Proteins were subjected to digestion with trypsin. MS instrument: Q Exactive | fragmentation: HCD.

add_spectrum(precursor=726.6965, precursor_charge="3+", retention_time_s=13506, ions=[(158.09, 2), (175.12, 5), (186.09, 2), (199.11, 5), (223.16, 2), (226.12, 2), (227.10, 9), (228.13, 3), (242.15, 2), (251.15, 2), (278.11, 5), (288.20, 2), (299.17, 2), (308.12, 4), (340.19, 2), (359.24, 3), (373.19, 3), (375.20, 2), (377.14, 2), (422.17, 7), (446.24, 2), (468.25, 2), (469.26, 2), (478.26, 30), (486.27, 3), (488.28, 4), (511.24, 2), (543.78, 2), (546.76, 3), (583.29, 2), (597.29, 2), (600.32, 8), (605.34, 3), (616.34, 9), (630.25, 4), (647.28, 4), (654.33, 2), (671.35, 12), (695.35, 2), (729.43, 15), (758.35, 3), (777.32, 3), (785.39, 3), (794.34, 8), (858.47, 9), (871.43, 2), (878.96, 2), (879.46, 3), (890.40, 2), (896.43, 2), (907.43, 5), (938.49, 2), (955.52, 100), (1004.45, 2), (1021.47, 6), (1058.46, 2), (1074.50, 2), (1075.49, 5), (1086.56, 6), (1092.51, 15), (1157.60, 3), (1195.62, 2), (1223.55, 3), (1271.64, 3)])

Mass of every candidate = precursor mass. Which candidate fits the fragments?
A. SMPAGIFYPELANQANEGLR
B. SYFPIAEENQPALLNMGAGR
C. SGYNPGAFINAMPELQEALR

Result: C, SGYNPGAFINAMPELQEALR.

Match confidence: 99%
Peak assignments: 158.09 (y1-NH3), 175.12 (y1), 186.09 (int(NA)), 199.11 (int(PE-CO)), 226.12 (int(PGA)), 227.10 (int(PE)), 228.13 (int(IN)), 242.15 (int(LQ)), 278.11 (int(YN)), 288.20 (y2), 299.17 (int(INA)), 308.12 (b3), 359.24 (y3), 373.19 (int(PGAF)), 375.20 (int(FIN)), 422.17 (b4), 446.24 (int(AFIN)), 468.25 (int(PELQ)), 469.26 (y8-H2O++), 478.26 (y8++), 486.27 (int(PGAFI)), 488.28 (y4), 543.78 (y9++), 597.29 (int(PELQE)), 600.32 (int(PGAFIN)), 616.34 (y5), 630.25 (b7-NH3), 647.28 (b7), 729.43 (y6), 777.32 (b8-NH3), 794.34 (b8), 858.47 (y7), 878.96 (y16++), 879.46 (y16++ isotope), 890.40 (b9-NH3), 907.43 (b9), 938.49 (y8-NH3), 955.52 (y8), 1004.45 (b10-NH3), 1021.47 (b10), 1074.50 (b11-H2O), 1075.49 (b11-NH3), 1086.56 (y9), 1092.51 (b11), 1157.60 (y10), 1223.55 (b12), 1271.64 (y11)